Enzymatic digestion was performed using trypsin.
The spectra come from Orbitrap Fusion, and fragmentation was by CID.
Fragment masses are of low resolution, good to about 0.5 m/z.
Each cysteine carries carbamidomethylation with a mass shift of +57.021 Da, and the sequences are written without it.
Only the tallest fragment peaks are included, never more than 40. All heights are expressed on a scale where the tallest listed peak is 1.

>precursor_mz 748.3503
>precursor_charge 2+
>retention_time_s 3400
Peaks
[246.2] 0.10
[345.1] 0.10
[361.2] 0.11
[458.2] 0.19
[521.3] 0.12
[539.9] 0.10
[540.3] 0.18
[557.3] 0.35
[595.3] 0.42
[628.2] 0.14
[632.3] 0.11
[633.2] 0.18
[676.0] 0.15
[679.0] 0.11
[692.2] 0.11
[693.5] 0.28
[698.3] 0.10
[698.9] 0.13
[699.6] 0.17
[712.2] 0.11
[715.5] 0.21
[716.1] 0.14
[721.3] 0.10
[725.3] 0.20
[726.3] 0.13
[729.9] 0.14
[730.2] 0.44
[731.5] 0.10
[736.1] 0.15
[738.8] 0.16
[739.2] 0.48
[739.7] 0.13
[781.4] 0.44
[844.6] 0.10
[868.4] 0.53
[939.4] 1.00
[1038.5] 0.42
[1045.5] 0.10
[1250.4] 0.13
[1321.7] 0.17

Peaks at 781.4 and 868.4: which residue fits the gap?
The residue matching the gap of 87.0 is serine (S), residue mass 87.0.

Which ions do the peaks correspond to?
939.4 -> y9, 868.4 -> y8, 739.2 -> precursor-H2O(2+), 781.4 -> y7, 1038.5 -> y10, 595.3 -> y5, 557.3 -> b5, 715.5 -> b7, 458.2 -> b4, 540.3 -> b5-NH3, 1321.7 -> b13, 628.2 -> b6, 1250.4 -> b12, 361.2 -> y3, 345.1 -> b3, 246.2 -> y2, 698.3 -> b7-NH3

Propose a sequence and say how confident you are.
TNELVASGEYADAR, almost certain

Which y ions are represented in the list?
y2, y3, y5, y7, y8, y9 and y10.

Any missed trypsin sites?
None present.

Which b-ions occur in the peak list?
b3, b4, b5, b6, b7, b12 and b13.

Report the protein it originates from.
Solute carrier family 40 protein (AB1Y20_019494, A0AB34JV73), residues 773 to 786.